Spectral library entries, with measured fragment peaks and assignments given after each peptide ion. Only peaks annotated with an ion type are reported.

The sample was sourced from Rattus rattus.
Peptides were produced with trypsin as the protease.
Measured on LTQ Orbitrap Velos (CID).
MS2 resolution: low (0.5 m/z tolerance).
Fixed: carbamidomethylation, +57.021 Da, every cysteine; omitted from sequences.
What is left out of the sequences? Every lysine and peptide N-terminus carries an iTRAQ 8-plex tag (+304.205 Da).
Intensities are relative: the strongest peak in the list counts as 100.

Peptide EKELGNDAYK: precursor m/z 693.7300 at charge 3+
BEGIN PEAKS
451.40 100 y1
498.45 27 b3++
614.44 31 y2
640.31 29 b6++
698.09 35 b7++
733.63 28 b8++
800.62 19 y4
823.43 21 y9++
971.46 23 y6
1080.70 20 a4
END PEAKS
Match confidence: firm

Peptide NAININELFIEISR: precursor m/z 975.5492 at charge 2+
BEGIN PEAKS
375.29 15 y3
419.28 70 b1
462.27 17 a2
490.37 63 b2
504.27 21 y4
575.43 14 a3
603.41 34 b3
617.44 16 y5
717.47 44 b4
764.51 27 y6
830.63 29 b5
877.59 41 y7
878.58 15 y7 M+1
1006.68 18 y8
1073.62 40 b7
1120.63 66 y9
1121.63 33 y9 M+1
1186.71 23 b8
1187.69 14 b8 M+1
1233.68 41 y10
1234.69 16 y10 M+1
1330.69 14 y11-NH3
1333.72 17 b9
1347.68 100 y11
1348.70 70 y11 M+1
1446.73 13 b10
1460.75 54 y12
1461.80 33 y12 M+1
1531.81 54 y13
1532.84 34 y13 M+1
1575.81 18 b11
END PEAKS
Match confidence: firm

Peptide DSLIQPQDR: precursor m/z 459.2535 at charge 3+
BEGIN PEAKS
258.39 17 y4++
313.49 12 y5-H2O++ or y5-NH3++
322.35 10 y5++
367.46 100 b4++
378.97 12 y6++
431.47 13 b5++
507.30 5 b2
515.26 80 y4
516.24 16 y4 M+1
602.27 3 b3-H2O
620.28 59 b3
621.22 11 b3 M+1
626.19 4 y5-NH3
643.20 46 y5
644.19 13 y5 M+1
733.24 13 b4
734.25 4 b4 M+1
756.18 4 y6
END PEAKS
Match confidence: firm

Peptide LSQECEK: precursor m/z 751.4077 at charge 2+
BEGIN PEAKS
418.37 68 b1
451.38 58 y1
487.38 17 b2-H2O
505.34 23 b2
562.34 35 y2-H2O
633.43 26 b3
723.46 20 y3-NH3
762.57 26 b4
869.54 18 y4
922.52 18 b5
1051.56 42 b6
1052.55 18 b6 M+1
1084.54 100 y6
1085.56 37 y6 M+1
END PEAKS
Match confidence: firm

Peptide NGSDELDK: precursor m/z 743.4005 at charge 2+
BEGIN PEAKS
419.29 22 b1
451.36 98 y1
566.31 24 y2
661.15 23 b4-NH3 or y3-H2O
678.18 66 b4
807.11 26 b5
808.18 37 y4
920.12 17 b6
1035.15 100 b7
1036.14 55 b7 M+1
1067.22 20 y7
END PEAKS
Match confidence: firm

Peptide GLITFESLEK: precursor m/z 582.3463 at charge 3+
BEGIN PEAKS
409.93 16 b5-H2O++
451.41 100 y1
452.41 9 y1 M+1
475.41 18 b2
483.35 13 b6++
517.87 44 b7-H2O++
526.89 17 b7++
588.49 29 b3
639.07 6 b9-H2O++
648.04 18 b9++
671.52 12 b4-H2O
689.52 28 b4
690.52 5 b4 M+1
693.57 14 y3
780.54 17 y4
836.65 14 b5
965.66 20 b6
1034.66 42 b7-H2O
1035.74 11 b7-H2O M+1
1052.64 15 b7
END PEAKS
Match confidence: firm